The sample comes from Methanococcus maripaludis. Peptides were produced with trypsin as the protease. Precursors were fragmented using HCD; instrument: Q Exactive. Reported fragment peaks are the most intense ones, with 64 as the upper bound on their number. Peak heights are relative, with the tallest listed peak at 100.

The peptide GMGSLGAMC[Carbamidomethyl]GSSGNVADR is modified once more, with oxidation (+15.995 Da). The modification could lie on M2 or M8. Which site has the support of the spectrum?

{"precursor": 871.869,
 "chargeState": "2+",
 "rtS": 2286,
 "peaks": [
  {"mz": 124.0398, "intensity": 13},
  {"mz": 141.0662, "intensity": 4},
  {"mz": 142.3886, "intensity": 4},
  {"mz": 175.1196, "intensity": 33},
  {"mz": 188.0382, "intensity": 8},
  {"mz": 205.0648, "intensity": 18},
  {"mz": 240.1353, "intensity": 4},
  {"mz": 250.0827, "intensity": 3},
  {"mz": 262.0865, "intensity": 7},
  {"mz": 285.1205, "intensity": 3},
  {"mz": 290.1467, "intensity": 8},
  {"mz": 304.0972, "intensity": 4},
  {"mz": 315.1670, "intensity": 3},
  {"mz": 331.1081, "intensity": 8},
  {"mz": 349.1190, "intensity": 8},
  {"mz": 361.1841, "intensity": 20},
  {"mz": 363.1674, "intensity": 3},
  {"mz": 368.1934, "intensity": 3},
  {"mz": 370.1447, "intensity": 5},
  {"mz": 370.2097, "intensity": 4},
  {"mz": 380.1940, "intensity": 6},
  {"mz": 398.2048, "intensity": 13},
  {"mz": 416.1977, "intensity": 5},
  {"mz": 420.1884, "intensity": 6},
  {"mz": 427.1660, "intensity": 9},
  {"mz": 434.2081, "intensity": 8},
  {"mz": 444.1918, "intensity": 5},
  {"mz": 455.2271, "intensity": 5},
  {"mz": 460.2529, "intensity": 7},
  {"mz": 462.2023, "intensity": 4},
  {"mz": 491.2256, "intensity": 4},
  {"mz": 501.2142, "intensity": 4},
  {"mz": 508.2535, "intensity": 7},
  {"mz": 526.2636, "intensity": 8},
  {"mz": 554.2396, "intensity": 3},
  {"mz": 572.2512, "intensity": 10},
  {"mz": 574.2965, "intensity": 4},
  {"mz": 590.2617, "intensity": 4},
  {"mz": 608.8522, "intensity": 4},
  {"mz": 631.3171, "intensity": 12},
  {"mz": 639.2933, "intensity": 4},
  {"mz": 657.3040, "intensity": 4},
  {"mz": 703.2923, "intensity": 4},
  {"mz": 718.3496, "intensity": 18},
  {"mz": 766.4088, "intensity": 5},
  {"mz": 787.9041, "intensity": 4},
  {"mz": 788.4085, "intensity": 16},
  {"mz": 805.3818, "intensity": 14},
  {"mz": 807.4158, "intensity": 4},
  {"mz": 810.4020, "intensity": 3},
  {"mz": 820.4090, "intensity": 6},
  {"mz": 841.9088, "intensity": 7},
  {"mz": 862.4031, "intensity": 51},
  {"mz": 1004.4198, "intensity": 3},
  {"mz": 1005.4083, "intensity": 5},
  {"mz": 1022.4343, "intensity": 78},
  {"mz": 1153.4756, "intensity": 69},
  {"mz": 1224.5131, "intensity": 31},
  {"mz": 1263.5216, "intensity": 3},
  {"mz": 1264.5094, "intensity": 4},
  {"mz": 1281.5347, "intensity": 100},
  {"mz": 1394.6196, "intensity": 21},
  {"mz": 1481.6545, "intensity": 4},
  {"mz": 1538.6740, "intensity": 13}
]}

Site assignment: M2 (GM[Oxidation]GSLGAMC[Carbamidomethyl]GSSGNVADR). y11 at 1153.4756, y12 at 1224.5131 and y13 at 1281.5347: consistent with M2, not with M8.

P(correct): 99%
Assignments: 141.0662 -> b2-CH4SO, 175.1196 -> y1, 205.0648 -> b2, 262.0865 -> b3, 285.1205 -> b4-CH4SO, 290.1467 -> y2, 315.1670 -> int GSLG, 331.1081 -> b4-H2O, 349.1190 -> b4, 361.1841 -> y3, 398.2048 -> b5-CH4SO, 434.2081 -> a5, 444.1918 -> b5-H2O, 455.2271 -> b6-CH4SO, 460.2529 -> y4, 462.2023 -> b5, 501.2142 -> b6-H2O, 526.2636 -> b7-CH4SO, 572.2512 -> b7-H2O, 574.2965 -> y5, 590.2617 -> b7, 631.3171 -> y6, 657.3040 -> b8-CH4SO, 703.2923 -> b8-H2O, 718.3496 -> y7, 805.3818 -> y8, 862.4031 -> y9, 1004.4198 -> y10-H2O, 1005.4083 -> y10-NH3, 1022.4343 -> y10, 1153.4756 -> y11, 1224.5131 -> y12, 1263.5216 -> y13-H2O, 1264.5094 -> y13-NH3, 1281.5347 -> y13, 1394.6196 -> y14, 1481.6545 -> y15, 1538.6740 -> y16